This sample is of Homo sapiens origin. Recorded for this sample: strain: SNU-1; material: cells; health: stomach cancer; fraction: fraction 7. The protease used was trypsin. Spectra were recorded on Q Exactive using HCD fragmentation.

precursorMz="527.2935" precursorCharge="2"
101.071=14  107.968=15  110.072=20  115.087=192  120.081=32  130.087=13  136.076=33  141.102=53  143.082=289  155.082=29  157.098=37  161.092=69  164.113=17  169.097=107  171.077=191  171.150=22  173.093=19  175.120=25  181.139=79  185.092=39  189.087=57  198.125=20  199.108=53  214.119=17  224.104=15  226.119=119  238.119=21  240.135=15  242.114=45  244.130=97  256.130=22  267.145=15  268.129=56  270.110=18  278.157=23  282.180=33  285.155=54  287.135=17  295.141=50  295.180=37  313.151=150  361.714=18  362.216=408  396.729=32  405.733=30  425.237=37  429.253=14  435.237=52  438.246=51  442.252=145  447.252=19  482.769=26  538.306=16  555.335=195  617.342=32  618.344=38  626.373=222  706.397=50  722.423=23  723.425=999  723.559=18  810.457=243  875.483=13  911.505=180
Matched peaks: 181.139 y1 +R[Label:13C(6)] | 295.180 y2 +N | 442.252 y3 +F | 555.335 y4 +L | 626.373 y5 +A | 723.425 y6 +P | 362.216 y6^2+ | 810.457 y7 +S | 405.733 y7^2+ | 911.505 y8 +T | 143.082 b2 +AA | 244.130 b3 +T | 164.113 y1-NH3 | 278.157 y2-NH3 | 538.306 y4-NH3 | 706.397 y6-NH3 | 396.729 y7-H2O^2+ | 447.252 y8-H2O^2+ | 482.769 y9-H2O^2+ | 226.119 b3-H2O | 313.151 b4-H2O | 115.087 a2 | 141.102 internal PA-CO | 155.082 internal AT-H2O | 157.098 internal SP-CO | 161.092 internal TS-CO | 169.097 internal PA | 171.077 internal TS-H2O | 173.093 internal AT | 185.092 internal SP | 189.087 internal TS | 238.119 internal SPA-H2O | 256.130 internal SPA | 282.180 internal PAL | 429.253 internal PALF | 120.081 immonium F
Top hit: AATSPALFNR[Label:13C(6)], 99%
Modified residues: a heavy SILAC label on R10
Elemental formula: C40[13C]6H74N14O14
Calculated monoisotopic mass: 1052.5710 Da
Precursor error: +1.4 ppm
Matched intensity: 84%
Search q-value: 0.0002
Organism: Homo sapiens
Order taken from the database: none